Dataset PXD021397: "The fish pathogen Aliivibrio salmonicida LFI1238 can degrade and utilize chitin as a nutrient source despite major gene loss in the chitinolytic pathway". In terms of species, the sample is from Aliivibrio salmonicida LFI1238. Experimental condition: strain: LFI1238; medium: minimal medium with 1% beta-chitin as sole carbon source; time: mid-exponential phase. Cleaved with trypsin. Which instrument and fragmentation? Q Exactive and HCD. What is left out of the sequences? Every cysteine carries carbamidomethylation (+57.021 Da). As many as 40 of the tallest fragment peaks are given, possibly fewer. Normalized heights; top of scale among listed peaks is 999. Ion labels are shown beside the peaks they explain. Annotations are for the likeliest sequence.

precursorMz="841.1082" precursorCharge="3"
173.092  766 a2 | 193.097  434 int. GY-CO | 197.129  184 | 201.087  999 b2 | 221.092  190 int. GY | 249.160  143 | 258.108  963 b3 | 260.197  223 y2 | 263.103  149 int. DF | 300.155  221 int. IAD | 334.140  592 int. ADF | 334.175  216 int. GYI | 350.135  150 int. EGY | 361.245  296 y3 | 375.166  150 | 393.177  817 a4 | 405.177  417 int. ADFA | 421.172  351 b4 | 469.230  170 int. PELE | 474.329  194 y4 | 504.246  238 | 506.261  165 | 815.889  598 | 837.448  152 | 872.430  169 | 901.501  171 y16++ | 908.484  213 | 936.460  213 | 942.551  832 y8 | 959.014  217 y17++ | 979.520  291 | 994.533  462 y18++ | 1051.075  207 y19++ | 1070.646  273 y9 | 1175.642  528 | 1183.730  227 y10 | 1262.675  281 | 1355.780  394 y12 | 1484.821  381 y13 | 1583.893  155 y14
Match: AEGYIADFAVEGDIKPELEITLK [confident, 99%]
Mods: none
Elemental formula: C115H181N25O38
Calculated mass: 2520.2999 Da
Precursor error: +1.1 ppm
Matched intensity: 76%
Cleavages seen: 15 of 22
From protein: Small ribosomal subunit protein uS8 (rpsH, B6EPT9)
Residues: 42-64
Protein's organism: Aliivibrio salmonicida
Precursor neutral mass: 2520.303 Da
Order not fixed by the main ion series: A1-E2, F8-A9, G12-D13, P16-E19, L22-K23